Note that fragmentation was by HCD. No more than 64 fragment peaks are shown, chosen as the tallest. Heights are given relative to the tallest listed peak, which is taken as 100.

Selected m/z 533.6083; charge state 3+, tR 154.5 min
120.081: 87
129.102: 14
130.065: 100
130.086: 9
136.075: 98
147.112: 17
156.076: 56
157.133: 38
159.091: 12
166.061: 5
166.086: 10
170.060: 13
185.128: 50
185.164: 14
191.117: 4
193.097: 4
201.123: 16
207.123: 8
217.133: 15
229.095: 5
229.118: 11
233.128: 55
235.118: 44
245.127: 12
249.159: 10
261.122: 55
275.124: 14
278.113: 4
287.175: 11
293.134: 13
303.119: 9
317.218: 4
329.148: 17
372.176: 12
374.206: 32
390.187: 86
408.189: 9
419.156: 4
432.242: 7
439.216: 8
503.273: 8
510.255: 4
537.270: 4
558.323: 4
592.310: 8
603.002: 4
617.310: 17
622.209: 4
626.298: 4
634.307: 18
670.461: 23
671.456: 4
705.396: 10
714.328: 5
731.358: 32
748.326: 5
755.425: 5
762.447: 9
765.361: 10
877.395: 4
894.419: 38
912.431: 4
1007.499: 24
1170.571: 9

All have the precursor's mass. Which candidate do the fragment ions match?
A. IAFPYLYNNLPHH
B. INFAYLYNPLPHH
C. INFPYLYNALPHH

The answer is A. Ion types: b and y; matched: 13 for A, 5 for B and 4 for C.

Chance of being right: 99%
Fragment annotation:
mz,ion
156.076,y1
293.134,y2
390.187,y3
503.273,y4
617.310,y5
731.358,y6
894.419,y7
1007.499,y8
1170.571,y9
634.307,y10++
185.128,b2
592.310,b5
705.396,b6
275.124,y2-H2O
372.176,y3-H2O
714.328,y6-NH3
877.395,y7-NH3
157.133,a2
207.123,internal PH-CO
217.133,internal FP-CO
233.128,internal PY-CO
235.118,internal PH
245.127,internal FP
261.122,internal PY
278.113,internal YN
374.206,internal PYL
408.189,internal FPY
537.270,internal PYLY
120.081,immonium F
136.075,immonium Y